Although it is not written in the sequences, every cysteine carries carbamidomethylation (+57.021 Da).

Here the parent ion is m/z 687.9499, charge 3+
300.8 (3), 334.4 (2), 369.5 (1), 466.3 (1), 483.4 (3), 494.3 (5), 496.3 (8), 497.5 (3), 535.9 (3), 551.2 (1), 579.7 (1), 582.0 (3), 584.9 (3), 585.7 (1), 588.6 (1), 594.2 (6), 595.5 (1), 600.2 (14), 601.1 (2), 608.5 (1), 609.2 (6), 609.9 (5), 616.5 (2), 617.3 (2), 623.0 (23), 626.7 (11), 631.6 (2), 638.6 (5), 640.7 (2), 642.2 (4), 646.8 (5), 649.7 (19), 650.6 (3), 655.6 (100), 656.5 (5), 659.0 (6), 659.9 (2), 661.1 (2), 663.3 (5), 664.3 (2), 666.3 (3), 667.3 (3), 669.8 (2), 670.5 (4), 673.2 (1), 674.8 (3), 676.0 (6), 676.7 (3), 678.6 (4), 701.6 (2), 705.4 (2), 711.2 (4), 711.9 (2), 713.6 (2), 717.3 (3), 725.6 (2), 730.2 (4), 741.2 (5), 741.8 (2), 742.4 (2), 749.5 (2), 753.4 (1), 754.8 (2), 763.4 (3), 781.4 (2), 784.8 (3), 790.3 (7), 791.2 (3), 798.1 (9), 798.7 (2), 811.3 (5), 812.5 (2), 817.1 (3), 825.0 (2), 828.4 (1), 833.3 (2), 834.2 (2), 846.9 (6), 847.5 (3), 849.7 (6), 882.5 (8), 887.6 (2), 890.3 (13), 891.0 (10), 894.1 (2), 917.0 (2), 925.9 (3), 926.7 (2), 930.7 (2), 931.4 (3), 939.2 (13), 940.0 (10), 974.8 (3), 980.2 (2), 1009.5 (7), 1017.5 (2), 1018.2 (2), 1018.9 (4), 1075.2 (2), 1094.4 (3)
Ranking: {"LANALS(ph)EDT(ph)GPSSYPSHR": "75%", "LANALS(ph)EDTGPSS(ph)YPSHR": "15%", "LANALS(ph)EDTGPS(ph)SYPSHR": "10%"}
From protein: Chemerin-like receptor 1 (Cmklr1, P97468); Position in protein: 332-349; Organism: Mus musculus
Fragment matches, taking the likeliest candidate: b5 at 483.4 | y4 at 496.3 | y10++ at 584.9 | y16+++ at 626.7 | b12-H2O++ at 649.7 | precursor-H3PO4+++ at 655.6 | y14-H3PO4++ at 798.1 | y14++ at 846.9 | y15++ at 882.5 | y16-H3PO4++ at 890.3 | y16++ at 939.2

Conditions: The sample was prepared from Mus musculus. Recorded for this sample: run type: fraction series; material: testis; extract: phosphopeptides, SCX-IMAC enrichment; fraction: 6. The proteins were cleaved with trypsin. Spectra from LTQ Orbitrap, fragmentation method CID. Fragment masses are of low resolution, good to about 0.5 m/z.